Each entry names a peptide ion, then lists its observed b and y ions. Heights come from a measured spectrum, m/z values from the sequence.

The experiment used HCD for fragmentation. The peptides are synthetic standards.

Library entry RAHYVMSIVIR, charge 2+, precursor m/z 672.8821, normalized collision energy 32
175.119 100 y1
228.146 6 b2
288.203 5 y2
314.172 5 b5++
379.692 9 b6++
387.271 5 y3
423.208 23 b7++
479.750 14 b8++
528.268 6 b4
529.284 14 b9++
559.313 21 y9++
585.826 5 b10++
587.388 5 y5
594.832 13 y10++
627.336 8 b5
718.428 16 y6
758.377 5 b6
817.496 25 y7
845.409 16 b7
958.493 29 b8
980.560 31 y8
1057.561 38 b9
1117.619 32 y9
1170.645 31 b10
1188.656 36 y10

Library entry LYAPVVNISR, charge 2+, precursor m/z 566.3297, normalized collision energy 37
175.119 8 y1
262.151 4 y2
277.155 52 b2
344.211 1 y6++
348.192 4 b3
375.235 4 y3
392.737 30 y7++
428.256 2 y8++
445.245 1 b4
489.278 19 y4
588.346 54 y5
687.415 27 y6
757.424 1 b7
784.468 100 y7
855.505 48 y8
1018.568 8 y9

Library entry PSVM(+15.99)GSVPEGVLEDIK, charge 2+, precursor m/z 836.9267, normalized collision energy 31
147.113 12 y1
185.092 9 b2
260.197 18 y2
284.160 11 b3
375.224 8 y3
431.196 16 b4
488.217 4 b5
504.266 8 y4
575.249 8 b6
617.350 14 y5
674.318 20 b7
695.350 3 y13++
744.884 4 y14++
773.440 9 y7
900.413 3 b9
957.435 3 b10
999.536 100 y9
1056.503 7 b11
1098.604 13 y10
1169.587 2 b12
1185.636 7 y11
1242.658 26 y12
1298.630 3 b13
1389.693 13 y13
1413.657 8 b14
1488.761 3 y14

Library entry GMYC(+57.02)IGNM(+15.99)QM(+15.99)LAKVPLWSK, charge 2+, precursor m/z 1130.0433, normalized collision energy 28
234.145 13 y2
420.224 17 y3
512.163 4 b4
625.247 3 b5
630.361 100 y5
729.429 17 y6
817.923 5 y14++
857.524 7 y7
874.465 5 y15++
928.561 10 y8
954.481 6 y16++
1036.012 14 y17++
1629.726 17 b14

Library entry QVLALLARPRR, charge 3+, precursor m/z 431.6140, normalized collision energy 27
175.119 15 y1
228.134 5 b2
292.691 1 y4++
328.209 3 y5++
341.218 1 b3
384.751 13 y6++
428.273 2 y3
433.285 3 b8++
441.293 26 y7++
476.812 58 y8++
481.811 1 b9++
525.340 8 b5
533.354 100 y9++
559.861 2 b10++
582.888 9 y10++

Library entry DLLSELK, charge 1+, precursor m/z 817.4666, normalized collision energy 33
147.113 28 y1
229.118 100 b2
260.197 81 y2
342.202 84 b3
389.239 26 y3
429.234 32 b4
476.271 86 y4
558.277 33 b5
589.356 30 y5
671.361 8 b6
702.440 18 y6

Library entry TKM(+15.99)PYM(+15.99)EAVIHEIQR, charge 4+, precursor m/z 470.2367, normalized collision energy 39
175.119 60 y1
230.150 29 b2
273.156 12 y4++
303.178 15 y2
341.685 74 y5++
377.185 13 b3
398.227 13 y6++
416.262 53 y3
447.761 9 y7++
474.238 8 b4
483.280 11 y8++
545.304 99 y4
621.319 6 y10++
637.301 8 b5
682.363 100 y5
795.447 57 y6
894.516 21 y7
965.553 14 y8
1094.595 6 y9

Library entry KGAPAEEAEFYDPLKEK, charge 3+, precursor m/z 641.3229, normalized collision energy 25
147.113 13 y1
186.124 5 b2
257.161 14 b3
276.155 11 y2
307.697 75 y5++
342.172 11 b7++
365.211 13 y6++
377.690 11 b8++
404.250 9 y3
425.251 9 b5
442.211 13 b9++
446.742 22 y7++
515.746 12 b10++
517.334 5 y4
520.277 53 y8++
554.293 17 b6
584.798 17 y9++
597.277 4 b11++
614.387 89 y5
620.316 17 y10++
654.791 5 b12++
683.336 45 b7
684.838 4 y11++
703.317 3 b13++
729.414 58 y6
749.359 1 y12++
754.373 42 b8
759.859 3 b14++
784.878 3 y13++
823.907 3 b15++
833.404 51 y14++
868.923 14 y15++
883.416 100 b9
888.428 20 b16++
892.477 62 y7
897.433 91 y16++
1030.484 42 b10
1039.546 36 y8
1168.589 13 y9
1193.547 4 b11
1239.626 5 y10
1308.574 25 b12
1368.668 2 y11
1518.711 2 b14

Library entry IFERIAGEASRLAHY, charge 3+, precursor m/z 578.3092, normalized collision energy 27
182.081 35 y1
261.160 5 b2
273.655 1 b4++
319.140 14 y2
330.197 1 b5++
365.716 1 b6++
373.701 1 y6++
390.177 2 y3
409.219 19 y7++
458.748 2 b8++
473.741 2 y8++
494.267 1 b9++
502.251 2 y9++
537.770 3 y10++
537.783 3 b10++
546.303 2 b4
594.312 2 y11++
615.833 7 b11++
659.362 1 y5
659.388 1 b5
672.363 11 y12++
672.375 11 b12++
707.894 100 b13++
730.425 2 b6
736.884 17 y13++
746.394 4 y6
776.423 68 b14++
787.446 2 b7
810.418 26 y14++
817.432 3 y7
916.489 7 b8
987.526 1 b9
1003.496 2 y9